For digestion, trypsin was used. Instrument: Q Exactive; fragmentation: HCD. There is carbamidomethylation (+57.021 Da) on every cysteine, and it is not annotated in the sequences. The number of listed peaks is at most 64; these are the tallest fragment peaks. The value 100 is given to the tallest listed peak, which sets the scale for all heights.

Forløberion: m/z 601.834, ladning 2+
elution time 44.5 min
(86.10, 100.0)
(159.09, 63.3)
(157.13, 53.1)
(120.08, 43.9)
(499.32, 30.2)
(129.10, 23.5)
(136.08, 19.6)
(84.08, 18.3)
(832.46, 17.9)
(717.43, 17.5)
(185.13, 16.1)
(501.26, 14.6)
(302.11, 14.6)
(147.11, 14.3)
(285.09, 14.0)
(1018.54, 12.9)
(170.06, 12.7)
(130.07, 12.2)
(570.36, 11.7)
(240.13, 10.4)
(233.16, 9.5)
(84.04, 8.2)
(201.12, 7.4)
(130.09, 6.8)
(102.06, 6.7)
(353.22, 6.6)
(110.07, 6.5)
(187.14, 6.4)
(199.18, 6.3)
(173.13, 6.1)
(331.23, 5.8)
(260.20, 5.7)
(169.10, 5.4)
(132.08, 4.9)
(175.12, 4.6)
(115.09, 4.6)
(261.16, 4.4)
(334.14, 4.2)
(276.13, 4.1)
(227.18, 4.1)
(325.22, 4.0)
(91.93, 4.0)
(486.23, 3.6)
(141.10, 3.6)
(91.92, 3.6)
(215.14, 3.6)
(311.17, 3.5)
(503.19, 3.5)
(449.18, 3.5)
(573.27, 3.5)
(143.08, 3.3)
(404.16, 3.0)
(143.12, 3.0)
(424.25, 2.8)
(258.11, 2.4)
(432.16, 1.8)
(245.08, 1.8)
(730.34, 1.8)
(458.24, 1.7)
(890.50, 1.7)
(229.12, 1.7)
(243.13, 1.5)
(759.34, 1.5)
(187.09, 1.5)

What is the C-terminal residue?
The residue is lysine (K).

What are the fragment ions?
y1 +K (147.11), y2 +L (260.20), y3 +A (331.23), y5 +PA (499.32), y6 +A (570.36), y7 +F (717.43), y8 +N(deam) (832.46), y9 +W (1018.54), b2 +AI (185.13), b4 +WN(deam) (486.23), y1-H2O (129.10), y1-NH3 (130.09), y9-NH3++ (501.26), a2 (157.13), a4 (458.24), internal AA-CO (115.09), internal AP-CO (141.10), internal AA (143.08), internal AP (169.10), internal APA (240.13), internal WN(deam) (302.11), internal APAA (311.17), internal N(deam)FA (334.14), internal PAAL (353.22), internal WN(deam)F (449.18), imm. K-NH3 (84.08), imm. L/I (86.10), imm. F (120.08), imm. W (159.09)

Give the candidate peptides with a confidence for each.
#1 AIWN(deam)FAPAALK, 99%